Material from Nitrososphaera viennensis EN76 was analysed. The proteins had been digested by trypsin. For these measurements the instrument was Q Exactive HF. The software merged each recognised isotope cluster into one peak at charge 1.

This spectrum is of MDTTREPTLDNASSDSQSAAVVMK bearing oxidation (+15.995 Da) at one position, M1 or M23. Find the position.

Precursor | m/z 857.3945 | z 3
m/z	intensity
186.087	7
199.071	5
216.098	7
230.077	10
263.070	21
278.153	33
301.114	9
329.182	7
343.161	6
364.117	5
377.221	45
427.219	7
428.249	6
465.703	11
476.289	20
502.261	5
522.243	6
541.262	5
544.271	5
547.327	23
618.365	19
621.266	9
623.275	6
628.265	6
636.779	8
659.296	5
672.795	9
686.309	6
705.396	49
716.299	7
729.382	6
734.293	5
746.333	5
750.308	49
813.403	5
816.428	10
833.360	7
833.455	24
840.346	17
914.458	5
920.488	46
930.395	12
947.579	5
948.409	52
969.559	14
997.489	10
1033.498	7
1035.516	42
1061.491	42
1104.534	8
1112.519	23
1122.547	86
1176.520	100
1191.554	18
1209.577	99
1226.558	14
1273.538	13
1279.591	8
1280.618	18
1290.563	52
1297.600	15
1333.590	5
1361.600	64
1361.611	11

Fits M1, not M23: y11 at 1122.547, b10 at 1176.520 and y12 at 1209.577. It is on M1, making the peptide M(ox)DTTREPTLDNASSDSQSAAVVMK.

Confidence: 99%
Assigned peaks:
186.087: int. NA
199.071: b2-CH4SO
216.098: int. SQ
230.077: int. DN
263.070: b2
278.153: y2
301.114: int. DNA
329.182: int. SAAV
343.161: int. LDN
364.117: b3
377.221: y3
427.219: int. PTLD
465.703: b8-H2O²⁺
476.289: y4
522.243: b9-H2O²⁺
541.262: int. PTLDN
547.327: y5
618.365: y6
621.266: b5
636.779: b11-H2O²⁺
672.795: b12-NH3²⁺
686.309: b6-CH4SO
705.396: y7
716.299: b13-NH3²⁺
750.308: b6
816.428: y8-NH3
833.455: y8
920.488: y9
930.395: b8-H2O
948.409: b8
997.489: b9-CH4SO
1033.498: a9
1035.516: y10
1061.491: b9
1104.534: y11-H2O
1112.519: b10-CH4SO
1122.547: y11
1176.520: b10
1209.577: y12
1226.558: b11-CH4SO
1273.538: b11-NH3
1280.618: y13
1290.563: b11
1297.600: b12-CH4SO
1361.600: b12